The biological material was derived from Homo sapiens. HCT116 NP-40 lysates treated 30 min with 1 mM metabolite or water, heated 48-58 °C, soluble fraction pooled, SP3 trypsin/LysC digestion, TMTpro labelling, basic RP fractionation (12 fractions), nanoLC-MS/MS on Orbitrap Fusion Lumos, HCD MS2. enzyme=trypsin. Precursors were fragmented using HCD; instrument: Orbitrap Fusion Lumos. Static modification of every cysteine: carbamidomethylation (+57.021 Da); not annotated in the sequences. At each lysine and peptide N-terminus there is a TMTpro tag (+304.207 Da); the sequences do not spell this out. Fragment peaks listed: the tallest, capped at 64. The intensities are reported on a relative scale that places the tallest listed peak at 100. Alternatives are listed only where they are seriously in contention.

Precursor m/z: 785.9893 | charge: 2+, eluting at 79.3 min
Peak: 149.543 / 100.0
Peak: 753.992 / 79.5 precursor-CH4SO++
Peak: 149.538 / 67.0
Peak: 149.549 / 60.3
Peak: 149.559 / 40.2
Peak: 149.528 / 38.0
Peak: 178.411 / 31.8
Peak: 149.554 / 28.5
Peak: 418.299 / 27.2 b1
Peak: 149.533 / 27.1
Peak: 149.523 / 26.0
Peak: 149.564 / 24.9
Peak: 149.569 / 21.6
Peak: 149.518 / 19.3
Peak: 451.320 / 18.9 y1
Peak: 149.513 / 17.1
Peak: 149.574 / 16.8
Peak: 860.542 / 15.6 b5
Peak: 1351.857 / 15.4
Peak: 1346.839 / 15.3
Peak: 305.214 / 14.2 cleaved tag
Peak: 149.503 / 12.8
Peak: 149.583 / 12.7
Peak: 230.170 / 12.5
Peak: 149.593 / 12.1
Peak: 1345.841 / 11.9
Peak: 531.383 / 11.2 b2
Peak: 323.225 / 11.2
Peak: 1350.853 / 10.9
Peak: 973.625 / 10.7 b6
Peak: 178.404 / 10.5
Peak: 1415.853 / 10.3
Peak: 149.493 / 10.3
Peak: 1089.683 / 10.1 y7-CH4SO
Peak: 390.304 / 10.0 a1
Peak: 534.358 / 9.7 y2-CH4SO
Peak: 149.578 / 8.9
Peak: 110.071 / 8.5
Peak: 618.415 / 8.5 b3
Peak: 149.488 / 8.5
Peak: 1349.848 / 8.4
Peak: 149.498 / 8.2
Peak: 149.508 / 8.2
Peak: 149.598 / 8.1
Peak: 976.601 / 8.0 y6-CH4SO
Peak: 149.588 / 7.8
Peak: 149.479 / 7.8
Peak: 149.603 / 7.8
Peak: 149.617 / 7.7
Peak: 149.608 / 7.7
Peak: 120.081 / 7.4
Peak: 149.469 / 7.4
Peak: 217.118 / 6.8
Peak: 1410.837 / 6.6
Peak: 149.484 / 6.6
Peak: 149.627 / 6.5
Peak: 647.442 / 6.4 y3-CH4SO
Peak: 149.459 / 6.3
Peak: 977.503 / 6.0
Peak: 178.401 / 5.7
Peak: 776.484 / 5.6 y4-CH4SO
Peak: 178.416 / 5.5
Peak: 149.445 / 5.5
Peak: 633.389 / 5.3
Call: ILSLELM(ox)K (90%)
Modified residues: oxidation on M7
Calculated monoisotopic mass: 1569.9661 Da
Precursor mass error: -1.3 ppm
Cleavages seen: 6 of 7
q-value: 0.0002
Observed mass: 1569.964 Da